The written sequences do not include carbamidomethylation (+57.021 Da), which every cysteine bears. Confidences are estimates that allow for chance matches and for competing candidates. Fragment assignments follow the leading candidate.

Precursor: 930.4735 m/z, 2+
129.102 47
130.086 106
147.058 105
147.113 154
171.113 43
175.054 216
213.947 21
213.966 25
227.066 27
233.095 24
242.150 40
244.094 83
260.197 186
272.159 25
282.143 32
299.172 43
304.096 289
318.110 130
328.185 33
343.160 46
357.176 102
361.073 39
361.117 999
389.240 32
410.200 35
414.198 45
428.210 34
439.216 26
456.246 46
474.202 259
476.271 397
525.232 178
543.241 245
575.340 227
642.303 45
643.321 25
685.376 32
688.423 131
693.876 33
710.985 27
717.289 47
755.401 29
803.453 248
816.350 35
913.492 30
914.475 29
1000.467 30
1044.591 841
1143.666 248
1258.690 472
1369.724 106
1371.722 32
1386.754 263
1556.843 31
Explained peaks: y1 (147.113), y2 (260.197), y3 (389.240), y4 (476.271), y5 (575.340), y6 (688.423), y7 (803.453), y9 (1044.591), y10 (1143.666), y11 (1258.690), y12 (1386.754), y12²⁺ (693.876), y14 (1556.843), b1 (175.054), b2 (304.096), b3 (361.117), b4 (474.202), b6 (717.289), b7 (816.350), y1-H2O (129.102), y1-NH3 (130.086), y8-H2O (913.492), y8-NH3 (914.475), y12-NH3 (1369.724), a1 (147.058), GL internal (171.113), LQ internal (242.150), QD internal (244.094), GLQ internal (299.172), DVI internal (328.185), QDV internal (343.160), LQD internal (357.176), GLQD internal (414.198), LQDV internal (456.246)
Plausible peptides:
1. (carb)-MEGLQDVIQDIVSEIK | 0.90
Modifications: carbamylation on the N-terminus; Theoretical neutral mass: 1858.9346 Da; Precursor mass error: -1.2 ppm; Share of listed intensity explained: 85%; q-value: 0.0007; Observed mass: 1858.932 Da; Residues whose order the peaks leave open: I8-Q9

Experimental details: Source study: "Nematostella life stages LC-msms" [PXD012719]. organism=Nematostella vectensis. The digesting enzyme was trypsin. MS/MS acquired on Q Exactive. These are deconvoluted peaks, so an ion of higher charge, the precursor included, can appear at its 1+ m/z.